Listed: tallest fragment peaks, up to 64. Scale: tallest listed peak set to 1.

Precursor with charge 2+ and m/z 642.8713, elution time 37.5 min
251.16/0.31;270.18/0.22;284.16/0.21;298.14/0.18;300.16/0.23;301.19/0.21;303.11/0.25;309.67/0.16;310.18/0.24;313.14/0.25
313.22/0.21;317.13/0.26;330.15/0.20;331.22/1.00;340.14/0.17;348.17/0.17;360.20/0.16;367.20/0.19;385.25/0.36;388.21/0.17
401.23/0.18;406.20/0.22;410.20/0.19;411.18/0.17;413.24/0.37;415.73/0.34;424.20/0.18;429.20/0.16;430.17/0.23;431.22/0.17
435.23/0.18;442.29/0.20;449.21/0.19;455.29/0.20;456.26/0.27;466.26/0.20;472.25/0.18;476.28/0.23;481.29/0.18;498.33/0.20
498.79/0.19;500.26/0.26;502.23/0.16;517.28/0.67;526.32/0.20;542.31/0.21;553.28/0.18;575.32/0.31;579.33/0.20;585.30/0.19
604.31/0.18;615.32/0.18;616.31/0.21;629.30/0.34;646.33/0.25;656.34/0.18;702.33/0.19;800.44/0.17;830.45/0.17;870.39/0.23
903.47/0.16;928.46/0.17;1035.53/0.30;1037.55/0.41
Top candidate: LLLDAIEGERR
Confidence: very strong
Chemical formula: C55H97N17O18
Monoisotopic mass: 1283.7197 Da
Explained intensity: 28%
Cleavages seen: 5 of 10
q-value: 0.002
Explained peaks: 300.16 internal LDA; 331.22 y2+; 415.73 y7++; 429.20 internal DAIE; 455.29 b4+; 498.33 a5+; 500.26 y4-NH3+; 517.28 y4+; 526.32 b5+; 629.30 y5-NH3+; 646.33 y5+; 830.45 y7+; 928.46 y8-NH3+

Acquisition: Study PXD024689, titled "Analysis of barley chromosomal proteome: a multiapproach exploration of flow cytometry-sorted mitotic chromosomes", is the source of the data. The sample under study is from Hordeum vulgare. Experimental condition: strain: Morex. Digestion of the proteins employed trypsin. Acquisition instrument: maXis.